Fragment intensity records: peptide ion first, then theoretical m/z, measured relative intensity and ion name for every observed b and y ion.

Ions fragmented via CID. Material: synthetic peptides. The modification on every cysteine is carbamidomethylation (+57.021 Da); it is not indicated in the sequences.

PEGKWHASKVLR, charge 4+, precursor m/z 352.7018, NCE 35
(144.605 4) <y2++>
(175.119 11) <y1+>
(194.139 23) <y3++>
(201.471 2) <y5+++>
(227.103 30) <b2+>
(258.187 4) <y4++>
(270.836 16) <y7+++>
(284.124 7) <b3+>
(288.203 91) <y2+>
(298.480 7) <b8+++>
(299.653 7) <b5++>
(301.703 7) <y5++>
(332.863 30) <y8+++>
(337.221 39) <y6++>
(341.179 54) <b9+++>
(368.182 46) <b6++>
(374.201 33) <b10+++>
(375.561 5) <y9+++>
(387.271 30) <y3+>
(394.568 100) <y10+++>
(403.701 9) <b7++>
(405.751 32) <y7++>
(412.219 23) <b4+>
(437.582 33) <y11+++>
(447.217 18) <b8++>
(498.791 28) <y8++>
(511.264 54) <b9++>
(515.366 5) <y4+>
(598.298 2) <b5+>
(602.398 5) <y5+>
(673.436 4) <y6+>

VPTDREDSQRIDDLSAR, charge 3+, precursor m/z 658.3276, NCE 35
(333.188 1) <y3+>
(413.203 2) <b4+>
(446.272 61) <y4+>
(473.259 2) <y8++>
(514.736 3) <b9++>
(537.289 3) <y9++>
(561.299 22) <y5+>
(569.304 1) <b5+>
(580.805 90) <y10++>
(592.786 11) <b10++>
(638.318 29) <y11++>
(649.328 2) <b11++>
(676.326 7) <y6+>
(698.347 7) <b6+>
(702.839 3) <y12++>
(706.842 23) <b12++>
(764.355 100) <b13++>
(780.890 3) <y13++>
(789.410 9) <y7+>
(813.374 60) <b7+>
(820.897 3) <b14++>
(864.413 7) <b15++>
(888.927 1) <y15++>
(900.406 16) <b8+>

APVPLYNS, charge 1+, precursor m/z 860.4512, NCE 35
(365.218 3) <b4+>
(383.156 4) <y3+>
(478.302 4) <b5+>
(593.293 100) <y5+>
(641.366 14) <b6+>
(692.361 5) <y6+>
(755.409 9) <b7+>
(789.414 1) <y7+>